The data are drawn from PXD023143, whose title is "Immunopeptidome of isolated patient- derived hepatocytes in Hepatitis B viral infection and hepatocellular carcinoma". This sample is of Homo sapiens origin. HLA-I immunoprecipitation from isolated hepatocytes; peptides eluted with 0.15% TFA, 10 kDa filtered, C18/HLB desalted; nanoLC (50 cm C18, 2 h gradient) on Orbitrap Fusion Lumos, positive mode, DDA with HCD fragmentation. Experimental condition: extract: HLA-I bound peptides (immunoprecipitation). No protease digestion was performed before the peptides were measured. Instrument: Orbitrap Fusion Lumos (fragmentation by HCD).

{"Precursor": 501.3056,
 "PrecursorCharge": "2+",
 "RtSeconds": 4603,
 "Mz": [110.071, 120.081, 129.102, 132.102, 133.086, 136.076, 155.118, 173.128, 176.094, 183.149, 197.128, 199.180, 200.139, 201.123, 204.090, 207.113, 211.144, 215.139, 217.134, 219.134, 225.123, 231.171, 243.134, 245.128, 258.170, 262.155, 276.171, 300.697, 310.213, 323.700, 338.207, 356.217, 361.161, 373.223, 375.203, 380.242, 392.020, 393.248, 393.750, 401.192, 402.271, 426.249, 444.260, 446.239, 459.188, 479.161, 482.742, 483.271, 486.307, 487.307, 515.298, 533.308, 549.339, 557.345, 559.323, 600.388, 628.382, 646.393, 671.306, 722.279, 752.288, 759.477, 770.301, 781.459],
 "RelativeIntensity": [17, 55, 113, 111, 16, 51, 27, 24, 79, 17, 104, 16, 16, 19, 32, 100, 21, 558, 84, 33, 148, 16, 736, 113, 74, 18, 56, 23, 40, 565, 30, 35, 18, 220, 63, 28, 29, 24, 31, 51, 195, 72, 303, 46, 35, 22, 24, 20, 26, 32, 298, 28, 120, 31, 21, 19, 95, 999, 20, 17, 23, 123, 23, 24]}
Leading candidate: ELIPFKAAL - very strong, 99%
Calculated monoisotopic mass: 1000.5957 Da; Matched intensity: 76%; Bond coverage: 5 of 8; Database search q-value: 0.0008; Protein: Dynein axonemal assembly factor 9 (DNAAF9, Q5TEA3); Protein positions: 413-421; Taxon: Homo sapiens
Marked peaks: immonium F 120.08; y1 132.10; IP-CO internal 183.15; KA internal 200.14; IP internal 211.14; a2 215.14; PF-CO internal 217.13; b2-H2O 225.12; b2 243.13; PF internal 245.13; FK internal 276.17; y6^2 323.70; b3-H2O 338.21; b3 356.22; PFK internal 373.22; y7^2 380.24; y4 402.27; PFKA internal 444.26; IPFK internal 486.31; PFKAA internal 515.30; y5 549.34; y6 646.39; y7 759.48; b7-H2O 781.46